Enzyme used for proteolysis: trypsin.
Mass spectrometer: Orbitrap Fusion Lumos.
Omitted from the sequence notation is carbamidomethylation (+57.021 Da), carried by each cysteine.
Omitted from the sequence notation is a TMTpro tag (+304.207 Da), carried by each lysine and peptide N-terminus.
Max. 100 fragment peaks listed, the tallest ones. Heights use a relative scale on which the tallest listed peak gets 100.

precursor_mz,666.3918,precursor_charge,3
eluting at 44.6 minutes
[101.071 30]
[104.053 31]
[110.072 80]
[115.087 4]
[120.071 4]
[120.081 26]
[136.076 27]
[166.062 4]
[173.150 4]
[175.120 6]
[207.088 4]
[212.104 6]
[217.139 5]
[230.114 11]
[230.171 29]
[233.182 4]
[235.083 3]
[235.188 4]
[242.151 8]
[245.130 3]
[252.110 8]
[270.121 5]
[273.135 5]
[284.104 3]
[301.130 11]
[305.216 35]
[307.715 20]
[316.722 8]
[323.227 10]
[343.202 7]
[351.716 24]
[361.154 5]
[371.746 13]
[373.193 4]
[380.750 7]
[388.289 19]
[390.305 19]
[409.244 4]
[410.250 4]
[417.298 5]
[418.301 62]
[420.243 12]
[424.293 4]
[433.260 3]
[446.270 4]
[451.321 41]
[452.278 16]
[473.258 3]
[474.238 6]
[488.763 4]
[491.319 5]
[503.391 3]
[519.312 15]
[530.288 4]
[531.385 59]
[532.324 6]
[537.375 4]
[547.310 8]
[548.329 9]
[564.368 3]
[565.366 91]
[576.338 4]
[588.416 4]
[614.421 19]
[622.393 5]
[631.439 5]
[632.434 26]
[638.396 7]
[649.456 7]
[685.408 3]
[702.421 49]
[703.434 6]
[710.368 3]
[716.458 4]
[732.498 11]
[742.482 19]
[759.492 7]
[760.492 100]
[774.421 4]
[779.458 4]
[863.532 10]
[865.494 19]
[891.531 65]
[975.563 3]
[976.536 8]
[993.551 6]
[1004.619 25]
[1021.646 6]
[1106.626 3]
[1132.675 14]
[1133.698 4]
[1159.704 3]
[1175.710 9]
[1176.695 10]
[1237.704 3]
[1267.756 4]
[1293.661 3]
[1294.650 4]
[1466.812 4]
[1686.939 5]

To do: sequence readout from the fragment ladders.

The precursor m/z of 666.3918 at charge 3+ translates to a neutral mass of 1996.154 Da.

y ladder as read from the C-terminus, with water plus a proton (19.018) as the base:
y1 451.321: +432.303 = K(+304.21)
y2 565.366: +114.045 = N
y3 702.421: +137.055 = H
y4 865.494: +163.073 = Y
y5 993.551: +128.057 = Q
y6 1106.626: +113.075 = L/I
The whole peptide (MH+) lies 890.53 above the last y ion, matching a gap that this step does not resolve

Beginning at a proton (1.007), read the b ions from the N-terminus:
b1 418.301: +417.294 = L/I with the terminal +304.21
b2 531.385: +113.084 = L/I
b3 632.434: +101.049 = T
b4 760.492: +128.058 = Q
b5 891.531: +131.039 = M
b6 1004.619: +113.088 = L/I
b7 1132.675: +128.056 = Q

The matched sequence, IITQMLQYHNK, has a theoretical mass of 1996.142 Da. The mass differences alone cannot distinguish L from I.

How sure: very high
Peak annotations:
| m/z | ion |
|---|---|
| 451.321 | y1 |
| 565.366 | y2 |
| 702.421 | y3 |
| 351.716 | y3 2+ |
| 865.494 | y4 |
| 993.551 | y5 |
| 1106.626 | y6 |
| 418.301 | b1 |
| 531.385 | b2 |
| 632.434 | b3 |
| 760.492 | b4 |
| 891.531 | b5 |
| 1004.619 | b6 |
| 1132.675 | b7 |
| 685.408 | y3-NH3 |
| 343.202 | y3-NH3 2+ |
| 488.763 | y5-NH3 2+ |
| 614.421 | b3-H2O |
| 742.482 | b4-H2O |
| 390.305 | a1 |
| 503.391 | a2 |
| 732.498 | a4 |
| 863.532 | a5 |
| 212.104 | int. TQ-H2O |
| 230.114 | int. TQ |
| 242.151 | int. LQ |
| 252.110 | int. HN |
| 273.135 | int. YH-CO |
| 301.130 | int. YH |
| 361.154 | int. TQM |
| 373.193 | int. QML |
| 474.238 | int. ITQM |
| 101.071 | immonium Q |
| 104.053 | immonium M |
| 110.072 | immonium H |
| 136.076 | immonium Y |
| 305.216 | cleaved tag |